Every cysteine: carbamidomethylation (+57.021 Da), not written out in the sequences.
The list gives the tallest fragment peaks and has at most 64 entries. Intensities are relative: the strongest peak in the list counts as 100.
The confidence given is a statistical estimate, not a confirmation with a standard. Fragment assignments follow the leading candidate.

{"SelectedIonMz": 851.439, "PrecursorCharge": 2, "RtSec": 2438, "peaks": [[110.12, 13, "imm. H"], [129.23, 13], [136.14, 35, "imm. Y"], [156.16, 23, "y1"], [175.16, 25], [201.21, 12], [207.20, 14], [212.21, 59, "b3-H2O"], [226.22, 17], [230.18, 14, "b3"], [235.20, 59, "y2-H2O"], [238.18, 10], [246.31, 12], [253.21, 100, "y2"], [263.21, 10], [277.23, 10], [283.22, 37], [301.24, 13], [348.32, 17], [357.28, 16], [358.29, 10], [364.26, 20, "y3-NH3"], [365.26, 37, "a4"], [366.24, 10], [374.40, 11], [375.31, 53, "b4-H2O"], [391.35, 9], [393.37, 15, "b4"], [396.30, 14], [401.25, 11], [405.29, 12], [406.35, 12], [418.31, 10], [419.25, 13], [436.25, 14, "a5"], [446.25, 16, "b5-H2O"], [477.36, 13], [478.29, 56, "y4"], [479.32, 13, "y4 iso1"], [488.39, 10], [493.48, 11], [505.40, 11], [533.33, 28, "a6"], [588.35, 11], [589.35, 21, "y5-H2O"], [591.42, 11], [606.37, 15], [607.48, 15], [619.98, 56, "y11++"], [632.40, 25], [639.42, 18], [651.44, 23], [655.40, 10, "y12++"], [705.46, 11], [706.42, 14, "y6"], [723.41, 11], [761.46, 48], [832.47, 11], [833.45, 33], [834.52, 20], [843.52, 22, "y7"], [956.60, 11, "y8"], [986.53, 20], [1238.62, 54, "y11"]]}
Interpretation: GTAYAPGQLHVEPKPH, probability 98%
Calculated mass: 1700.8635 Da
Intensity explained: 54%
Cleavages seen: 9 of 15
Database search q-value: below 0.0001
Precursor neutral mass: 1700.863 Da
Residues the ladder does not order: G1-A3, P6-Q8, V11-E12, P13-K14

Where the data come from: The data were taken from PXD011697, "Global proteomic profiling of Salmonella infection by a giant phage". Organism of origin: Salmonella phage SPN3US. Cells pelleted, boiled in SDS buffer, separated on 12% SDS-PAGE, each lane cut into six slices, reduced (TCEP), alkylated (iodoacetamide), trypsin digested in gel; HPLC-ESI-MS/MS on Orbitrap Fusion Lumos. The sample: material: cells; medium: M9CA medium with glucose. Proteolysis was carried out with trypsin. The instrument in this experiment was Orbitrap Fusion Lumos. MS2 resolution: low (0.5 m/z tolerance).